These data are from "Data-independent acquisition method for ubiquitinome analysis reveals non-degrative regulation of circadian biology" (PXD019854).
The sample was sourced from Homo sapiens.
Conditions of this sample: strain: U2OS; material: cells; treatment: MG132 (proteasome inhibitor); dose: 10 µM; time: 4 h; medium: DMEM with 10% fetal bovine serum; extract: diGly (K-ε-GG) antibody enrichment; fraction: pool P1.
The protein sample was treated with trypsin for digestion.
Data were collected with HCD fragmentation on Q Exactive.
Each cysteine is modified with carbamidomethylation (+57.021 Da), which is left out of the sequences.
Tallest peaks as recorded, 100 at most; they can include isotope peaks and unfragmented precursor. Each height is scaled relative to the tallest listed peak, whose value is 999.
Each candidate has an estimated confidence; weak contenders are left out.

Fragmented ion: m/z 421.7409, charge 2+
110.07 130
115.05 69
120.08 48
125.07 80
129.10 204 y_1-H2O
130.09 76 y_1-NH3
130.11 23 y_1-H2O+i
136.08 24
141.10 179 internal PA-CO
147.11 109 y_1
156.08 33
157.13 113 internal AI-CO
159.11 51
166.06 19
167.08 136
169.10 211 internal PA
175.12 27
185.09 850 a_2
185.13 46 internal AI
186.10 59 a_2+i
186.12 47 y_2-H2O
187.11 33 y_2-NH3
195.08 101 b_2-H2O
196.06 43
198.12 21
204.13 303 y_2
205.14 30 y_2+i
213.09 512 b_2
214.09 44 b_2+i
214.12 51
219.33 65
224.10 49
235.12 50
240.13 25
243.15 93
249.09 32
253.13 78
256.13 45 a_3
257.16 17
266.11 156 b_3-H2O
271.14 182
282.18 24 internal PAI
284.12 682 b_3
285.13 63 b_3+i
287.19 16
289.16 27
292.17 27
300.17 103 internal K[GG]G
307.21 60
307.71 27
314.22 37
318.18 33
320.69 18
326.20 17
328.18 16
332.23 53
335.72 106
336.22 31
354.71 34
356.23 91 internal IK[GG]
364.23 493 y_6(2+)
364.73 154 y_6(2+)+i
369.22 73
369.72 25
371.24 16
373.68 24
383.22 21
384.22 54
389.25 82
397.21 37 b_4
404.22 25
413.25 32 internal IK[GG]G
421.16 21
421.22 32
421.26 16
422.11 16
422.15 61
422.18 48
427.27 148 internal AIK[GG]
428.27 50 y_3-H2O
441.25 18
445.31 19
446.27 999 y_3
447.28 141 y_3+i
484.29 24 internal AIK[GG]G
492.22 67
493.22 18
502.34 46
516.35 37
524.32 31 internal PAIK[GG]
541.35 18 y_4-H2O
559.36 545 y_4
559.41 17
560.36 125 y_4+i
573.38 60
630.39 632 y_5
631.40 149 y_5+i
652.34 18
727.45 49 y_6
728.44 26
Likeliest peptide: DPAIK[GG]GK - 99%
Molecular formula: C36H63N11O12
Mass error: +1.8 ppm
Matched intensity: 74%
Cleavages seen: 6 of 6
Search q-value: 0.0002
Protein match: Katanin p60 ATPase-containing subunit A-like 1 (KATNAL1, Q9BW62)
Organism: Homo sapiens